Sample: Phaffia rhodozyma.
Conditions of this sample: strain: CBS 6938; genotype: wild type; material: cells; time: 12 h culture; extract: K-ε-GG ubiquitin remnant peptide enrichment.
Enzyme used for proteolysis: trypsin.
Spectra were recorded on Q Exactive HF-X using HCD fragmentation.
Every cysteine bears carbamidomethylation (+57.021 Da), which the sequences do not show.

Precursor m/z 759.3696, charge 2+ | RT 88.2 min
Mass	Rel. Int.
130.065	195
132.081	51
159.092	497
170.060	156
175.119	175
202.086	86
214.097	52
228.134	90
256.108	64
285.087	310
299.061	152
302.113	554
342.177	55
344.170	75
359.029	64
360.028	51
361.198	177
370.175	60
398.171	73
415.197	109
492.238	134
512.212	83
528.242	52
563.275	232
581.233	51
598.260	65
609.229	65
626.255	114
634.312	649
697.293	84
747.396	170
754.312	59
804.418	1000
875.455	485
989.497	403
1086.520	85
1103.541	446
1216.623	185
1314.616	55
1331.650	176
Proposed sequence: WDLNNAGIAAMWR
Estimated confidence: almost certain
Calculated monoisotopic mass: 1516.7245 Da | Explained intensity: 80% | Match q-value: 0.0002 | Protein match: 6-phosphogluconate dehydrogenase, decarboxylating (A0A0F7SL06) | Protein positions: 353-365 | Organism: Phaffia rhodozyma | Residues the ladder does not order: none
Marked peaks: 804.418 is y7; 634.312 is y5; 302.113 is b2; 159.092 is W immonium; 875.455 is y8; 1103.541 is y10; 989.497 is y9; 563.275 is y4; 1216.623 is y11; 361.198 is y2; 1331.650 is y12; 175.119 is y1; 747.396 is y6; 492.238 is y3; 626.255 is b5-NH3; 415.197 is b3; 228.134 is int(LN); 1086.520 is y10-NH3; 697.293 is b6-NH3; 512.212 is b4-NH3; 344.170 is y2-NH3; 754.312 is b7-NH3; 1314.616 is y12-NH3; 342.177 is int(LNN)